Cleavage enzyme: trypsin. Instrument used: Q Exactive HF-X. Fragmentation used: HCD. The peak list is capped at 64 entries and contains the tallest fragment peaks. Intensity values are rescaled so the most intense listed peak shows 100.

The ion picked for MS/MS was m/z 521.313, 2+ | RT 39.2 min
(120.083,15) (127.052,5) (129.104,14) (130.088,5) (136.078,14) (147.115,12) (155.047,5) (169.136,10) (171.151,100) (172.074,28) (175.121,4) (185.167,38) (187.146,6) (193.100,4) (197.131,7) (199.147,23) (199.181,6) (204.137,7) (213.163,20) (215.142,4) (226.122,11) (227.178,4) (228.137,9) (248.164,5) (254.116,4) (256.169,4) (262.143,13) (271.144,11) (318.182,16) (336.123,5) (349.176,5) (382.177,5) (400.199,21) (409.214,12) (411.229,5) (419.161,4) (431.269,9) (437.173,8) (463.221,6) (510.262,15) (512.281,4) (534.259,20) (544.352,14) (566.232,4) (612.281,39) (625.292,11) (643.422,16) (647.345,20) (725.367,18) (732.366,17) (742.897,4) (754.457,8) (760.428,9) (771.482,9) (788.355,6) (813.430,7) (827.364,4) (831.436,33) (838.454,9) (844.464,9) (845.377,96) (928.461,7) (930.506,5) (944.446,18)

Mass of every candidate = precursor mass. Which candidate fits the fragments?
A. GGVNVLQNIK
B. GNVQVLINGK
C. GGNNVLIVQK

B

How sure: almost certain
Fragment ions:
* 129.104 = y_1-H2O
* 130.088 = y_1-NH3
* 147.115 = y_1
* 155.047 = b_2-NH3
* 172.074 = b_2
* 204.137 = y_2
* 254.116 = b_3-NH3
* 271.144 = b_3
* 318.182 = y_3
* 382.177 = b_4-NH3
* 431.269 = y_4
* 544.352 = y_5
* 643.422 = y_6
* 754.457 = y_7-NH3
* 771.482 = y_7
Probably co-isolated: VVGYDTFDK (2+), giving b_2 199.147, b_3 256.169, y_2 262.143, y_3 409.214, y_4 510.262, b_5 534.259, y_5 625.292, y_6 788.355, y_7 845.377, y_8 944.446